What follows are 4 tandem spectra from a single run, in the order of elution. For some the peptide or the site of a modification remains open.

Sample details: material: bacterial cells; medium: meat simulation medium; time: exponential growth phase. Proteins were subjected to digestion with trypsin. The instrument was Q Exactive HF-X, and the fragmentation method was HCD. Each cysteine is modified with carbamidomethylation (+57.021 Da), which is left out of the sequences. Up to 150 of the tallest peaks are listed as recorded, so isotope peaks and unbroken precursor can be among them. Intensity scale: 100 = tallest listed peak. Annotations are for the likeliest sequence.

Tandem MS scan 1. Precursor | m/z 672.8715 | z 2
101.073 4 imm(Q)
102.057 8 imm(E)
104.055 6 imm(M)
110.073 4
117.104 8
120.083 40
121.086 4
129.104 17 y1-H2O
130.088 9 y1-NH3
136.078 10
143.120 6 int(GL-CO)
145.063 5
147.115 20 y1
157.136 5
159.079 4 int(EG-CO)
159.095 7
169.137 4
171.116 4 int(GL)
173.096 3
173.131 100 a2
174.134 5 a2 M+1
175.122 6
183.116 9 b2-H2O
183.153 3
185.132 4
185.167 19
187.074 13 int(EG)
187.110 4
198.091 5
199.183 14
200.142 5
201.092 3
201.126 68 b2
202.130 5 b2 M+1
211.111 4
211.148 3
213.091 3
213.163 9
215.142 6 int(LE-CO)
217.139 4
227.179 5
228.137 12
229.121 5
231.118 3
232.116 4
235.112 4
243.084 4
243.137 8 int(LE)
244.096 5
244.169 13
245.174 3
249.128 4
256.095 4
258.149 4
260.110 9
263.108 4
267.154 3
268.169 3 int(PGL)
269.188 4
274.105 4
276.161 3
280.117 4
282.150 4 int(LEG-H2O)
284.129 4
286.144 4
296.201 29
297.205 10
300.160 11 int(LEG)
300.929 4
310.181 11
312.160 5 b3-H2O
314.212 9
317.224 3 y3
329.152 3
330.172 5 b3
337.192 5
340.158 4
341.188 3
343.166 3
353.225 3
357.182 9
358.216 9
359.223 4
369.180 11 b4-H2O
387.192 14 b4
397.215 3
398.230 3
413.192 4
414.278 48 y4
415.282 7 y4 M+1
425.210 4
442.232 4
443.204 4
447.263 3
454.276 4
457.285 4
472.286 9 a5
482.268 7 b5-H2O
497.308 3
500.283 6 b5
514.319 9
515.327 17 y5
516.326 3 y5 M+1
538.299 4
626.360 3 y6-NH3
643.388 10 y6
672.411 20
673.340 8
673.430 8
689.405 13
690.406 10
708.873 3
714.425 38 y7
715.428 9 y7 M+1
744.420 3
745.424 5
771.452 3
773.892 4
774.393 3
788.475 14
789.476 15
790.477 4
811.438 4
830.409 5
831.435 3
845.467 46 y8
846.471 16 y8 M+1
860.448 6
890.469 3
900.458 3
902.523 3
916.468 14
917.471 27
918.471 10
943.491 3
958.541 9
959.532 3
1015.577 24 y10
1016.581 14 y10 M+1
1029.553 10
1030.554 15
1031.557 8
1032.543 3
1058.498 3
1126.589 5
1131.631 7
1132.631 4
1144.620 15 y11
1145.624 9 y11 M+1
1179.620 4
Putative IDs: {"SLEGLMAQTPGLK": "99%"}
Mods: none; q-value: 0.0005; Protein: Alpha-ketoacid dehydrogenase subunit beta (pdhB, A0A1D2LSI4); Precursor neutral mass: 1343.728 Da; Stretches of unproven order: S1-L2, G11-L12

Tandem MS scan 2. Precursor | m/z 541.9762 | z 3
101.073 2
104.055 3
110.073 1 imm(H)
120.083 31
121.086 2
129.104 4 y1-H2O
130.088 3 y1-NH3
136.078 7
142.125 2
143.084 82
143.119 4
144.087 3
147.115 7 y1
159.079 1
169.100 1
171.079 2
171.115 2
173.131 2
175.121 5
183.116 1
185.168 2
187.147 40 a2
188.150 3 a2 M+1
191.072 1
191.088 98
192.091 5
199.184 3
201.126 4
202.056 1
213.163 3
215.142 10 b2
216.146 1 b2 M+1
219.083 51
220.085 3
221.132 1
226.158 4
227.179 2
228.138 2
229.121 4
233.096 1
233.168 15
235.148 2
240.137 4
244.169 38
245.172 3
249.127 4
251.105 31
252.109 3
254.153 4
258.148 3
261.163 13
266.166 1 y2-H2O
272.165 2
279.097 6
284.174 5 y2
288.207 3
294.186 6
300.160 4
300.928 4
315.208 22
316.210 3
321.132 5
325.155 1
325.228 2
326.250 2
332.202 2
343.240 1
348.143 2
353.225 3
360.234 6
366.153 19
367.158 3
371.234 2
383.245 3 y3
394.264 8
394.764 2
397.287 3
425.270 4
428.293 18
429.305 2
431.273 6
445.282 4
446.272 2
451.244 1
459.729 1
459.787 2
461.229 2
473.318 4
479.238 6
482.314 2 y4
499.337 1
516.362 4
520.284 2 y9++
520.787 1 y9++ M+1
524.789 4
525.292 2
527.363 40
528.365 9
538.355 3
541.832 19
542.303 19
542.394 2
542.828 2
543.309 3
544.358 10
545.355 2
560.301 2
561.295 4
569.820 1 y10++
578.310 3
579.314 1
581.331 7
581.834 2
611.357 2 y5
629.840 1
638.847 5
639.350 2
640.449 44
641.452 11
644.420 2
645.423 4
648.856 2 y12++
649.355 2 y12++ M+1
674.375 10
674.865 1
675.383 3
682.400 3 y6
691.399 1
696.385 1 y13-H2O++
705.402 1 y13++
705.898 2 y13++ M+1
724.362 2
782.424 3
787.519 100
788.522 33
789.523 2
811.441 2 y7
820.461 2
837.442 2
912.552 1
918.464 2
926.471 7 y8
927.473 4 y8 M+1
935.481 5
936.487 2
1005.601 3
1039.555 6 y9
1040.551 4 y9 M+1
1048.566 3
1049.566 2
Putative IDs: {"TIIGTVLDEAEVVHK": "90%"}
Mods: none; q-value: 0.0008; Protein: ATP-dependent zinc metalloprotease FtsH (ftsH, A0A1D2KGM4); Precursor neutral mass: 1622.907 Da; Stretches of unproven order: T1-I2, G4-T5

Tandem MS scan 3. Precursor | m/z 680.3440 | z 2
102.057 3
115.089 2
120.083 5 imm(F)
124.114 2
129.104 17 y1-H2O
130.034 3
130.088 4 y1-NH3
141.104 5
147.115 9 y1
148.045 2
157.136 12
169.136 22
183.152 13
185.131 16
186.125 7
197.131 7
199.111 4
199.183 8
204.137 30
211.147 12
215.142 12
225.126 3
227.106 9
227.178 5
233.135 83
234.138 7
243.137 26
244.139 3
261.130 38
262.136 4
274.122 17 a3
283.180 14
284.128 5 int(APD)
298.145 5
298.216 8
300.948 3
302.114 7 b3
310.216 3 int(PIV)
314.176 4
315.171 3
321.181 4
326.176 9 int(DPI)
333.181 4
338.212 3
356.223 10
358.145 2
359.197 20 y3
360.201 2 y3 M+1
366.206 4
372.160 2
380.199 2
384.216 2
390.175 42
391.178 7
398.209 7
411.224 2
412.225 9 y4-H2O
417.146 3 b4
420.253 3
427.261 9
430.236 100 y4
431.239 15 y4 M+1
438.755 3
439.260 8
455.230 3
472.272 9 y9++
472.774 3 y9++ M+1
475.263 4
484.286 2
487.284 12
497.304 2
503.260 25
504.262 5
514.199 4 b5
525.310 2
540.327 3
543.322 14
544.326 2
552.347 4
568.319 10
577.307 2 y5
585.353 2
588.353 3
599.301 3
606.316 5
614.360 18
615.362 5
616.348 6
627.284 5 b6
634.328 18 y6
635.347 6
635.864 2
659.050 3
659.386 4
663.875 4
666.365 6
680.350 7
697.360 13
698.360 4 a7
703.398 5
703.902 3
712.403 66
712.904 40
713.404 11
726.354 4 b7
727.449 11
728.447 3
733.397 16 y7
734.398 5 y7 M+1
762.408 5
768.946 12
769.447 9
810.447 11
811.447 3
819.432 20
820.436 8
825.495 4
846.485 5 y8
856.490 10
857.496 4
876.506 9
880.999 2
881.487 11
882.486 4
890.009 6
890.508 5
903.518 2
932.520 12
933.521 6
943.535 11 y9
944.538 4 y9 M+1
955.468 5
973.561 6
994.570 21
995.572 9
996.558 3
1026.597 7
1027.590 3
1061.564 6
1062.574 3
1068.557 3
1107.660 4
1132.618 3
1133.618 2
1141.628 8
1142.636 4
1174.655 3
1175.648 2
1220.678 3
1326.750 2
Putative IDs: {"D(-18.01)GFDPIVGFAPDK": "65%", "DGFD(-18.01)PIVGFAPDK": "20%", "something else": "15%"}
Localization is not certain.
Protein: NrdH-redoxin (BTBSAS_210026, A0A1D2L9A2); Precursor neutral mass: 1358.673 Da

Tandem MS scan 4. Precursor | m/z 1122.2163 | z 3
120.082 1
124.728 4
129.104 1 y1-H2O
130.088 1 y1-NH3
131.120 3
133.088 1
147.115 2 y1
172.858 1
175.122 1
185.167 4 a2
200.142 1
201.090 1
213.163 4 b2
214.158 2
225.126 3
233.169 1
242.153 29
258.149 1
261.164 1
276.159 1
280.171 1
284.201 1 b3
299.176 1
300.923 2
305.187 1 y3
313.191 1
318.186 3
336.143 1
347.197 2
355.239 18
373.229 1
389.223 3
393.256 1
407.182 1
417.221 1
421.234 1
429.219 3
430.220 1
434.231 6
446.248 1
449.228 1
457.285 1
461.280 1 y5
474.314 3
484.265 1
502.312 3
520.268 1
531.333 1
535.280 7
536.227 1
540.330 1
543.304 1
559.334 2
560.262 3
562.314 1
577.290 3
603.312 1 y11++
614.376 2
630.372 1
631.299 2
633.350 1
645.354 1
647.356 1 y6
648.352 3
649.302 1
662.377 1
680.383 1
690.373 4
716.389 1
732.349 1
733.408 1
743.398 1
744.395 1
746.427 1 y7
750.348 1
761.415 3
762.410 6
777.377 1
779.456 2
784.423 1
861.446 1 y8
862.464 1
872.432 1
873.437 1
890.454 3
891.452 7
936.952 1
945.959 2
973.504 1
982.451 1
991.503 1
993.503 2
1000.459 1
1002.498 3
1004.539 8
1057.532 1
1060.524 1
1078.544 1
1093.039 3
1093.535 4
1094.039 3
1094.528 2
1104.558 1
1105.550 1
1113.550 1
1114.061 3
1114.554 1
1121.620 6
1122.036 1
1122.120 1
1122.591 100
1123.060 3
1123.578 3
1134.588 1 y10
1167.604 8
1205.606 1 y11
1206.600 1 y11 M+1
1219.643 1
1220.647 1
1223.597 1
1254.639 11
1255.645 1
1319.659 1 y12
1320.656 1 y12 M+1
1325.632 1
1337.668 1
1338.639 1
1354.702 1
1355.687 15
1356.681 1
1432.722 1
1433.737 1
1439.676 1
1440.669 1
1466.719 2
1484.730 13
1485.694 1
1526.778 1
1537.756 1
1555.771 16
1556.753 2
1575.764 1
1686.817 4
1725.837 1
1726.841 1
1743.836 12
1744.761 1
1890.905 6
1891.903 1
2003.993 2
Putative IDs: {"IVASNDLDENMIMHLM(+15.99)AQNACIDVWGVGTK selected as M+3": "30%", "IVASNDLDENMIM(+15.99)HLMAQNACIDVWGVGTK selected as M+3": "10%", "IVASNDLDENM(+15.99)IMHLMAQNACIDVWGVGTK selected as M+3": "10%", "something else": "50%"}
Localization is not certain.
Precursor neutral mass: 3363.627 Da (M+3 peak)